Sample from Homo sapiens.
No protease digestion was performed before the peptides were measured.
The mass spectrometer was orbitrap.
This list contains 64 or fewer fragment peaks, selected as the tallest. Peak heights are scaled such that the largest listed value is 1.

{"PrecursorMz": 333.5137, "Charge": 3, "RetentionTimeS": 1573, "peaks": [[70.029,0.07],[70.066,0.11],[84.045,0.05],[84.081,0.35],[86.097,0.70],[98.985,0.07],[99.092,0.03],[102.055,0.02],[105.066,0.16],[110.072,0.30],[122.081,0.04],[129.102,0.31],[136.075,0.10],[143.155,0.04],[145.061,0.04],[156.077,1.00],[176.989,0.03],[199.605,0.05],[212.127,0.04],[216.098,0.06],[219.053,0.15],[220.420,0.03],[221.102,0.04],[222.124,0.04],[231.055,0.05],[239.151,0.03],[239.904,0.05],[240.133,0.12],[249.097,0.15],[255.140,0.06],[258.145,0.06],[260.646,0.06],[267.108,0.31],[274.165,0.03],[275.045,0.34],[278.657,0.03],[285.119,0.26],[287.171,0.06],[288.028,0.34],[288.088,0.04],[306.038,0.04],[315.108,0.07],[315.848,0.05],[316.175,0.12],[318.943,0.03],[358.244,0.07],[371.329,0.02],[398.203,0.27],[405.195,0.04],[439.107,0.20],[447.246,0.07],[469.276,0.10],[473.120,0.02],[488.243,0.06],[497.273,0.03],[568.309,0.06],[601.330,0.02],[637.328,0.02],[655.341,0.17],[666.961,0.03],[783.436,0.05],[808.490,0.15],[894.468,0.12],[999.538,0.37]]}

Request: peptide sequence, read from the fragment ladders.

The neutral mass is 997.519 Da for the 3+ precursor at m/z 333.5137.

With water plus a proton (19.018) as the starting point, the y ladder from the C-terminus reads:
y1 156.077: +137.059 = H
y2 285.119: +129.042 = E
y3 398.203: +113.084 = L/I
y5 568.309: +170.106 = a gap (could be A + V, or G + L/I, in either order)
y6 655.341: +87.032 = S
y7 783.436: +128.095 = K
Last y ion to whole peptide (MH+): 215.09 = a gap (could be N + T, or Q + S, in either order)

The b series is read from the N-terminus and starts from a proton (1.007):
b2 216.098: +215.091 = a gap (could be N + T, or Q + S, in either order)
b? 488.243: +272.145 = a gap (residues unknown)
b? 601.330: +113.087 = L/I
Step from the last b ion to MH+ less water: 379.19 = a gap (residues unknown)

From b 488.243, y 568.309 and the neutral mass: 57.02 = G

These steps get as far as <215.091>KSGLLEH, leaving the gaps open. Each L may be isoleucine.

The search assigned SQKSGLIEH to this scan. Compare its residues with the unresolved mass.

215.091 Da is SQ, whose residues add up to 215.091.
Its calculated mass is 997.519 Da, and the precursor gives 997.519.

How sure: firm
Fragment annotation: 156.077 -> y1; 285.119 -> y2; 398.203 -> y3; 199.605 -> y3++; 568.309 -> y5; 655.341 -> y6; 783.436 -> y7; 216.098 -> b2; 488.243 -> b5; 601.330 -> b6; 267.108 -> y2-H2O; 637.328 -> y6-H2O; 894.468 -> y8-NH3; 447.246 -> y8-H2O++; 145.061 -> internal-SG; 240.133 -> internal-SGL-H2O; 258.145 -> internal-SGL; 84.045 -> E-H2O immonium; 84.081 -> K-NH3 immonium; 86.097 -> L/I immonium; 102.055 -> E immonium; 110.072 -> H immonium